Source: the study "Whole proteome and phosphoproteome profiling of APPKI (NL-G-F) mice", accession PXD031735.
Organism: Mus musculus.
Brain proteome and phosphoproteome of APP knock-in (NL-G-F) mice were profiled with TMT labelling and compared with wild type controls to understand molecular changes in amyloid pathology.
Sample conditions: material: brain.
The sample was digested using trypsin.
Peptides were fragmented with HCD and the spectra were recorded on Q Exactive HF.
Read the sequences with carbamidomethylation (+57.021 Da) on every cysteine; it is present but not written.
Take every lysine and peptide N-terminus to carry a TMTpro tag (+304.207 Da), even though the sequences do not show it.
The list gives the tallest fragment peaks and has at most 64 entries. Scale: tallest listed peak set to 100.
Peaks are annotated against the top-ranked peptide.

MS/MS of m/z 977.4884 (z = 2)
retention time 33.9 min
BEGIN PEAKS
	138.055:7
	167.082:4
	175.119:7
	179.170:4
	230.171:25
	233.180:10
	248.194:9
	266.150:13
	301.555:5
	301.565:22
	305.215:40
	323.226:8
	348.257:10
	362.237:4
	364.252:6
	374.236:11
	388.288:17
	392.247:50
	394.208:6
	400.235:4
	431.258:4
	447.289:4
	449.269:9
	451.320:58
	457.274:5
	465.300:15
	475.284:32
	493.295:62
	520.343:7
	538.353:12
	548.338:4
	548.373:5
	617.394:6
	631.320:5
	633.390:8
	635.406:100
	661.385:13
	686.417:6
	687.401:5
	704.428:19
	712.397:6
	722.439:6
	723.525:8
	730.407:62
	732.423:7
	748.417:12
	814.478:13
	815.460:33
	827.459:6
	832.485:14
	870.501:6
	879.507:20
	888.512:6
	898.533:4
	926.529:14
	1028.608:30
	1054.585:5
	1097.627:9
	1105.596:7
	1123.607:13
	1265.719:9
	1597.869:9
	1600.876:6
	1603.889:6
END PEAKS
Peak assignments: cleaved tag at 305.215, a1 at 364.252, b1 at 392.247, y1 at 451.320, a2 at 465.300, b2-18 at 475.284, b2 at 493.295, y2-18 at 520.343, y2 at 538.353, y3-18 at 617.394, a4 at 633.390, y3 at 635.406, b4 at 661.385, y4-98 at 704.428, b5-98 at 730.407, b6-98 at 827.459, y5-98 at 832.485, b7-98 at 926.529, y7-98 at 1028.608, b8-98 at 1054.585
ID: STPAS[Phospho]PVQS[Phospho]PSK (99%)
Chemical formula: C66[13C]14H136N16[15N]4O31P2; Precursor error: +5.9 ppm; Taxon: Mus musculus; Neutral mass: 1952.962 Da; Order not fixed by the main ion series: P3-A4, S5-S9